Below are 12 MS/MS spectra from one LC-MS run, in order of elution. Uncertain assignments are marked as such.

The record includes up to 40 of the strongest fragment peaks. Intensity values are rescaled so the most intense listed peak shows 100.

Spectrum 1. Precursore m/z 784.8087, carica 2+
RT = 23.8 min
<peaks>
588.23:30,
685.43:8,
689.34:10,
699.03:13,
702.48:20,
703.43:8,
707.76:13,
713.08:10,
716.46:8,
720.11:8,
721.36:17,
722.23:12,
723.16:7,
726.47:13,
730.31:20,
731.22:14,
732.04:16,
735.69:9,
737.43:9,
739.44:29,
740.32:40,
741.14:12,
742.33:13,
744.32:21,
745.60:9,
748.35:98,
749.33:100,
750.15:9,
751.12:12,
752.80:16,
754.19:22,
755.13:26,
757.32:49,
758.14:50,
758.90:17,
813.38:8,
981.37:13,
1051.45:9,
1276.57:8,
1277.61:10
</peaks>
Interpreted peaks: 588.23: y4; 1051.45: y8; 981.37: b8; 813.38: y6-H2O; 1276.57: y10-NH3; 721.36: b6-NH3; 702.48: y5 or y11-H2O++
Shortlist:
1. M[+15.9949]QQNGYENPTY[+79.9663]K (prob. 0.55)
2. M[+15.9949]QQNGYENPT[+79.9663]YK (prob. 0.35)
Too few site-determining ions to place the modification firmly.

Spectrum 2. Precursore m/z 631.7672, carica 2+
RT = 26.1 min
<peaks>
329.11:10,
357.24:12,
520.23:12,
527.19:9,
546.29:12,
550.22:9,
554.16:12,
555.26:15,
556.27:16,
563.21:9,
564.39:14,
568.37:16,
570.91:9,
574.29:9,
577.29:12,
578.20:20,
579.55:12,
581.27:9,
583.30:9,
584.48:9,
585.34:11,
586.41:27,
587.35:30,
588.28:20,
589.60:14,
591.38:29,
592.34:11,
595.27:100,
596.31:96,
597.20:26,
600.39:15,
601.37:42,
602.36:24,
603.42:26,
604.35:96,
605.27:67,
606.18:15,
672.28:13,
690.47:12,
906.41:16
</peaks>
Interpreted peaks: 520.23: y5; 591.38: y6; 690.47: y7; 906.41: y9; 357.24: b2; 672.28: b5; 574.29: y6-NH3; 555.26: b4-H2O; 329.11: a2; 592.34: y6 isotope
Shortlist:
1. Y[+79.9663]LSEVASGDNK (prob. 0.50)
2. YLS[+79.9663]EVASGDNK (prob. 0.40)
Too few site-determining ions to place the modification firmly.

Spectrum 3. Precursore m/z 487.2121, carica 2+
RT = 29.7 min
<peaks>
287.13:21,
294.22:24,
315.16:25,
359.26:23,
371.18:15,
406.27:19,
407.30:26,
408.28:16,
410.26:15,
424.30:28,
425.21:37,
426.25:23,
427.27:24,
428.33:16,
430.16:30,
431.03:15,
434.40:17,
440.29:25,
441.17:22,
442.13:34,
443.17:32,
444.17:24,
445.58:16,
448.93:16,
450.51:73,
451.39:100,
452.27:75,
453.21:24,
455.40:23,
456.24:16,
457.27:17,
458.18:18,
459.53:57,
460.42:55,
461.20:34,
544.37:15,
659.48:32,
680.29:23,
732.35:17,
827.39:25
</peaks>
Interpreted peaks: 294.22: y2; 407.30: y3; 544.37: y4; 659.48: y5; 315.16: b2; 430.16: b3; 680.29: b5; 827.39: b6; 287.13: a2
Shortlist:
1. AY[+79.9663]DHLFK (prob. 0.95)
Molecular formula: C43H61N10O14P | Intensity explained: 19% | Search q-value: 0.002

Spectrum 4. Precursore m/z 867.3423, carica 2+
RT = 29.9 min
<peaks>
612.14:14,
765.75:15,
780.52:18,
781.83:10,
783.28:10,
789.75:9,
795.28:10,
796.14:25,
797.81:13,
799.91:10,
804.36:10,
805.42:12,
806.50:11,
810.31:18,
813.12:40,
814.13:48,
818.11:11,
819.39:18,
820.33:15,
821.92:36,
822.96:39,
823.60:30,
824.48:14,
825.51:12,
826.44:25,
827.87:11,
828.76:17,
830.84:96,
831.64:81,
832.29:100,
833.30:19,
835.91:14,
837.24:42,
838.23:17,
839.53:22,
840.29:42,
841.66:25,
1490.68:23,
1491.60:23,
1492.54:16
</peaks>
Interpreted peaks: 783.28: y7; 612.14: b9; 1490.68: b17; 1491.60: b17 isotope
Shortlist:
1. SPGGAGGGAS[+79.9663]GDGGFYDPK (prob. 0.45)
2. S[+79.9663]PGGAGGGASGDGGFYDPK (prob. 0.35)
3. SPGGAGGGASGDGGFY[+79.9663]DPK (prob. 0.10)
Too few site-determining ions to place the modification firmly.

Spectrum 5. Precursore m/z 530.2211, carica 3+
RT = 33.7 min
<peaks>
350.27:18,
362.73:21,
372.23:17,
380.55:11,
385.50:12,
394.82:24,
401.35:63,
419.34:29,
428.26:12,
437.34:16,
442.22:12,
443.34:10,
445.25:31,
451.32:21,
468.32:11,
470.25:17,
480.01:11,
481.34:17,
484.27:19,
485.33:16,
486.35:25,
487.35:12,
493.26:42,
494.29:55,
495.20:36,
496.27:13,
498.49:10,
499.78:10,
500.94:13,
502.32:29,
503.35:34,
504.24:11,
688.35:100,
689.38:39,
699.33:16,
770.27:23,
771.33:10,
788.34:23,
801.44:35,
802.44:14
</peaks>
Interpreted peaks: 445.25: y4; 688.35: y5; 801.44: y6; 401.35: y6++; 494.29: y8++; 788.34: b7; 394.82: b7++; 451.32: b8++; 689.38: y5 isotope; 802.44: y6 isotope
Shortlist:
1. EGHMM[+15.9949]DALY[+79.9663]AQVK (prob. 0.50)
2. EGHM[+15.9949]MDALY[+79.9663]AQVK (prob. 0.40)
Too few site-determining ions to place the modification firmly.

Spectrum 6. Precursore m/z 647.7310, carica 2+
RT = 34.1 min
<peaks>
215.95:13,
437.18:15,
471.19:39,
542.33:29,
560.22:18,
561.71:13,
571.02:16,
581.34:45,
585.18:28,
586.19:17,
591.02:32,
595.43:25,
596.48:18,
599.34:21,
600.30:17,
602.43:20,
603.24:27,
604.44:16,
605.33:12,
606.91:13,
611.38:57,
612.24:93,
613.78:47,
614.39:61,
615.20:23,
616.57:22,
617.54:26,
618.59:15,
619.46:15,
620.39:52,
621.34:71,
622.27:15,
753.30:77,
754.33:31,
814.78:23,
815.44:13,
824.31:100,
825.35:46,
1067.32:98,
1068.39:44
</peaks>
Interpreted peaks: 581.34: y3; 753.30: y5; 824.31: y6; 1067.32: y7; 591.02: y8++; 471.19: b3; 542.33: b4; 599.34: b5; 754.33: y5 isotope; 825.35: y6 isotope; 1068.39: y7 isotope
Shortlist:
1. NLY[+79.9663]AGDY[+79.9663]YR (prob. 0.70)
2. NLY[+79.9663]AGDYY[+79.9663]R (prob. 0.30)
Too few site-determining ions to place the modification firmly.

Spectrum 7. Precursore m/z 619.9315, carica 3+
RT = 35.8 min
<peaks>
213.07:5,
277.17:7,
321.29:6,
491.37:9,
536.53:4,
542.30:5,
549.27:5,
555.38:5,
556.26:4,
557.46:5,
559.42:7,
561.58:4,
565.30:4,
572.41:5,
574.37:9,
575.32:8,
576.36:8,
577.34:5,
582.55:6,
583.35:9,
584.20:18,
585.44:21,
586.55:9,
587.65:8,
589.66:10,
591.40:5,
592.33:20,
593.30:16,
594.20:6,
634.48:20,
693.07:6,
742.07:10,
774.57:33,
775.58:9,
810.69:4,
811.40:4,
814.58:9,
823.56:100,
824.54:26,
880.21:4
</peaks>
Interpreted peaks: 634.48: y10++; 742.07: y12++; 823.56: y13++; 880.21: y14++; 213.07: b2; 591.40: b5; 277.17: y2-NH3; 592.33: y5-NH3; 693.07: y12-H3PO4++; 814.58: y13-H2O++; 574.37: b5-NH3; 585.44: y10-H3PO4++ or y9++
Shortlist:
1. VIYSQPS[+79.9663]ARS[+79.9663]EGEFK (prob. 0.75)
2. VIYS[+79.9663]QPSARS[+79.9663]EGEFK (prob. 0.05)
3. something else (prob. 0.20)
Too few site-determining ions to place the modification firmly.

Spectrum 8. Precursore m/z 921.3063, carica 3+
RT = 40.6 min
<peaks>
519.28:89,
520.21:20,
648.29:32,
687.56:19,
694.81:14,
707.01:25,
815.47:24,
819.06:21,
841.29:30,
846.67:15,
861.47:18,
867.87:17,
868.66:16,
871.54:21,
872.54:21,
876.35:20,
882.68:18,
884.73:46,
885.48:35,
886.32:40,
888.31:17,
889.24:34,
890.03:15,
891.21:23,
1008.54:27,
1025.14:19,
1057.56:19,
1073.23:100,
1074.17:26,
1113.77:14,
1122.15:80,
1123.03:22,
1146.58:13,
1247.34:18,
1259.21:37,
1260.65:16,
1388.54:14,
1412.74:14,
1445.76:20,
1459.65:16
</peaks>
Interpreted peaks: 687.56: y12++; 1388.54: b11; 694.81: b11++; 1459.65: b12; 871.54: b14++; 1057.56: b18++; 1122.15: b19++; 1073.23: b19-H3PO4++; 1008.54: b18-H3PO4++ or y18-NH3++; 1259.21: b10 or b22-H3PO4++
Shortlist:
1. DHFY[+79.9663]SDDDAIEADS[+79.9663]EGDAEPC[+58.0055]DK (prob. 0.85)
2. DHFYS[+79.9663]DDDAIEADS[+79.9663]EGDAEPC[+58.0055]DK (prob. 0.05)
Too few site-determining ions to place the modification firmly.

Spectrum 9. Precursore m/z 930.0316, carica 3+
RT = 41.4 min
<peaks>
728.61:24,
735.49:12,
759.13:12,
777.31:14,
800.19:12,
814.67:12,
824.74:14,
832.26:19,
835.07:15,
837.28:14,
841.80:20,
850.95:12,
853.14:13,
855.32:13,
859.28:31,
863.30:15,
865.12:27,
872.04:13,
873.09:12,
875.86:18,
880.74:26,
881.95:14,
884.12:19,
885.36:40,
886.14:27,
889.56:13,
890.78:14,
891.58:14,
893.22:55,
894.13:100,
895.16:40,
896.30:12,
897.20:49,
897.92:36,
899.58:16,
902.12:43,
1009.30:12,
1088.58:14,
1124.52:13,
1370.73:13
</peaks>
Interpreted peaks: 735.49: y7; 1088.58: y10; 728.61: b7; 889.56: b8; 850.95: b15++; 897.20: precursor-H3PO4+++
Shortlist:
1. KQETAAVC[+58.0055]GET[+79.9663]DEEAGES[+79.9663]GGEGIFR (prob. 0.65)
2. KQET[+79.9663]AAVC[+58.0055]GETDEEAGES[+79.9663]GGEGIFR (prob. 0.25)
Too few site-determining ions to place the modification firmly.

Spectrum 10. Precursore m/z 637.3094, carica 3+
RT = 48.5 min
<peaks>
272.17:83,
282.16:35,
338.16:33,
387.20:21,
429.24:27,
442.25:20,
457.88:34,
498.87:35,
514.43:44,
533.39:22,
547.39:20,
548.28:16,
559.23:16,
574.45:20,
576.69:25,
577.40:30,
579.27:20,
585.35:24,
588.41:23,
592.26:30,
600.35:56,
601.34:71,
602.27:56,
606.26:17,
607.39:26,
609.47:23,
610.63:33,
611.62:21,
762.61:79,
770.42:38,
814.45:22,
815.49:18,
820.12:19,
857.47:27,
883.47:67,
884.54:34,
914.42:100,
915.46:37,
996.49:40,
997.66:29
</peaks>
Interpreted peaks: 272.17: y2; 387.20: y3; 857.47: y6; 429.24: y6++; 914.42: y7; 457.88: y7++; 514.43: y8++; 442.25: b4; 770.42: b7; 883.47: b8; 996.49: b9; 498.87: b9++; 762.61: b13++; 820.12: b14++; 884.54: b8 isotope; 915.46: y7 isotope; 997.66: b9 isotope
Shortlist:
1. LQAEAQELLGY[+79.9663]QVDPR (prob. 0.90)
Molecular formula: C80H129N22O30P | Intensity explained: 53% | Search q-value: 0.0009

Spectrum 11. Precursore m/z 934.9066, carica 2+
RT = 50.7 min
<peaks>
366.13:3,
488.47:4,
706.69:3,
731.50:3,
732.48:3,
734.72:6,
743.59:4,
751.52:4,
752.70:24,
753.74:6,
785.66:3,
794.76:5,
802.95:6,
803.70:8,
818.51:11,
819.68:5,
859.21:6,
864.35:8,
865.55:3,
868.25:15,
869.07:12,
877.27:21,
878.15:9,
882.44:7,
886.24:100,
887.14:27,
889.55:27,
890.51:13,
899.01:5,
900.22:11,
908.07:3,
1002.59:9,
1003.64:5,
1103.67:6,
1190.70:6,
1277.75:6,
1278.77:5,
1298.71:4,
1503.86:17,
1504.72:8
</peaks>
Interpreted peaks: 488.47: y4; 731.50: y5; 818.51: y6; 889.55: y7; 1002.59: y8; 1103.67: y9; 1190.70: y10; 1277.75: y11; 1503.86: y13; 752.70: y13++; 802.95: y14++; 366.13: b3; 743.59: y13-H2O++; 882.44: b9-H3PO4; 886.24: precursor-H3PO4++; 819.68: y6 isotope; 890.51: y7 isotope; 1003.64: y8 isotope; 1278.77: y11 isotope; 1504.72: y13 isotope
Shortlist:
1. S[+79.9663]PTPESSTIASY[+79.9663]VTLR (prob. 0.95)
Molecular formula: C74H123N19O33P2 | Intensity explained: 62% | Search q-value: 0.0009

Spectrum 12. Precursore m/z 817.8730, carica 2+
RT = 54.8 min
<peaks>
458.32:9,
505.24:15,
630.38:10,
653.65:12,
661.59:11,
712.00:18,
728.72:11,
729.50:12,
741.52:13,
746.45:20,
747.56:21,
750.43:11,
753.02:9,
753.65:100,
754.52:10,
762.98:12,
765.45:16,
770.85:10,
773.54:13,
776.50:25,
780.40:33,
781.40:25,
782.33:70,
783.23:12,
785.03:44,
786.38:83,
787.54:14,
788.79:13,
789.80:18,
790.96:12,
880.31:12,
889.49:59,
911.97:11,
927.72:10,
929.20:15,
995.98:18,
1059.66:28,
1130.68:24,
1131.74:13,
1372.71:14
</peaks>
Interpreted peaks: 776.50: y6; 889.49: y7; 1059.66: y9; 1130.68: y10; 630.38: y11++; 1372.71: y12; 505.24: b4; 746.45: b7; 1131.74: y10 isotope
Shortlist:
1. DM[+15.9949]LEAGILDTY[+79.9663]LGK (prob. 0.90)
2. DM[+15.9949]LEAGILDT[+79.9663]YLGK (prob. 0.05)
Too few site-determining ions to place the modification firmly.
Molecular formula: C68H112N15O27PS | Intensity explained: 23% | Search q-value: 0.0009

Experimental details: In terms of species, the sample is from Homo sapiens. The study identifies direct substrates of the tyrosine phosphatase SHP2 (PTPN11) by combining three phosphoproteomic experiments in SHP2-knockout HEK293 cells re-expressing wild-type or substrate-trapping (C459S/D425A) SHP2 after EGF stimulation. The experiments are pull-down of the trapping mutant complex, global phosphotyrosine profiling, and an in vitro dephosphorylation assay of vanadate-released trapped substrates. DOK1 pull-downs were used for validation. Sample conditions: strain: HEK293 SHP2 knockout; material: cells; genotype: SHP2 C459S/D425A substrate-trapping mutant; treatment: EGF; extract: global, PT66 phosphotyrosine antibody and PolyMAC enrichment. The digestion used trypsin. Setup: LTQ Orbitrap Velos, CID. Fragment m/z values are accurate only to about 0.5.